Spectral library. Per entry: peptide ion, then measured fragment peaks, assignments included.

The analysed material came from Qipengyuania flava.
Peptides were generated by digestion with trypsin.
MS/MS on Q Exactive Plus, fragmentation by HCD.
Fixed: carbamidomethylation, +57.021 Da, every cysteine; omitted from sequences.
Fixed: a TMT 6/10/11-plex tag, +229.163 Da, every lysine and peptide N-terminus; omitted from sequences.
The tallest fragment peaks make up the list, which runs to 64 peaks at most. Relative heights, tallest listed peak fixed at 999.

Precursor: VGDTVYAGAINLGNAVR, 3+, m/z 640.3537
101.071	122	?
110.071	104	?
120.081	332	?
132.080	92	?
136.075	999	imm Y
158.093	101	y1-NH3
159.091	395	?
175.119	349	y1
183.149	415	?
211.144	243	?
228.133	91	?
230.113	143	?
230.170	739	intact tag
248.181	143	?
255.145	149	?
272.172	176	?
286.176	377	?
315.218	102	?
315.259	149	?
329.238	162	b1
343.254	250	?
376.276	255	?
385.253	94	?
428.264	174	?
430.285	102	?
432.736	127	?
433.296	115	?
442.264	315	?
477.779	258	?
488.796	103	?
501.285	150	b3
513.305	114	?
516.287	414	y5
523.299	97	?
532.317	411	?
532.807	107	?
574.856	174	?
588.853	626	?
602.333	379	b4
612.389	109	?
629.371	167	y6
638.387	514	?
679.903	94	?
688.909	129	?
697.419	93	?
701.403	742	b5
718.402	130	?
743.416	540	y7
743.936	116	?
744.430	214	?
752.941	204	?
761.450	183	?
805.431	151	?
816.970	228	?
856.498	158	y8
864.461	196	b6
883.513	106	?
892.464	206	?
938.516	229	?
939.546	110	?
963.497	128	?
984.549	236	y10
992.512	134	b8
1063.565	205	b9
Match confidence: 99%

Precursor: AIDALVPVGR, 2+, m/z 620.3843
101.401	39	?
112.087	55	imm R-NH3
120.230	46	?
132.404	39	?
144.719	41	?
158.092	73	y1-NH3
159.822	53	?
169.133	288	internal VP-CO
172.107	66	?
173.149	47	?
175.119	418	y1
185.129	42	internal AL
188.159	66	?
197.128	182	internal VP
215.112	52	y2-NH3
229.118	46	internal ID
230.170	635	intact tag
232.141	44	y2
271.177	44	?
273.212	231	a1
301.206	438	b1
368.231	76	?
386.294	77	a2
411.236	307	y4-NH3
414.291	170	b2
428.261	463	y4
527.330	93	y5
529.316	753	b3
554.837	41	?
600.355	500	b4
611.380	65	precursor-H2O^2
685.442	49	a5
711.452	999	y7
713.440	676	b5
714.432	80	?
812.507	491	b6
826.468	159	y8
939.558	250	y9
1010.590	90	?
1081.644	318	?
1082.642	434	?
1083.638	546	?
1203.283	52	?
Match confidence: 99%

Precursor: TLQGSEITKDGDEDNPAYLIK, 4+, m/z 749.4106
102.055	50	imm E
114.615	43	?
114.671	47	?
136.075	468	imm Y
141.102	104	internal PA-CO
169.097	154	internal PA
175.118	103	?
230.170	325	intact tag
248.181	66	?
249.159	102	internal YL-CO
277.155	46	internal YL
331.217	47	b1
332.160	64	internal PAY
344.211	64	?
345.224	101	?
349.706	42	?
376.275	923	y1
414.227	58	?
444.302	89	b2
467.304	45	y6^2
488.359	47	?
489.281	47	?
489.358	999	y2
530.295	54	?
572.362	102	b3
602.443	639	y3
629.382	83	b4
699.924	44	b9-H2O^2
700.425	48	b9-H2O^2 M+1
708.924	265	b9^2
716.408	61	b5
716.878	47	?
720.365	66	?
738.363	64	?
738.708	62	?
741.931	70	?
765.505	597	y4
766.441	97	b10^2
766.542	178	?
766.937	171	b10^2 M+1
836.553	73	?
845.455	255	b6
852.463	219	b12^2
916.984	101	b13^2
958.547	77	b7
974.004	50	?
974.497	363	b14^2
990.469	42	?
1009.007	46	?
1017.526	72	?
1022.521	77	b15-H2O^2
1023.011	186	b15-NH3^2
1031.035	94	?
1031.520	962	b15^2
1043.584	59	?
1080.553	55	?
1104.501	83	?
1105.526	42	?
1107.049	49	b17-NH3^2
1115.564	178	b17^2
1155.654	62	?
1197.593	48	?
1342.747	44	?
1344.756	43	?
Match confidence: 99%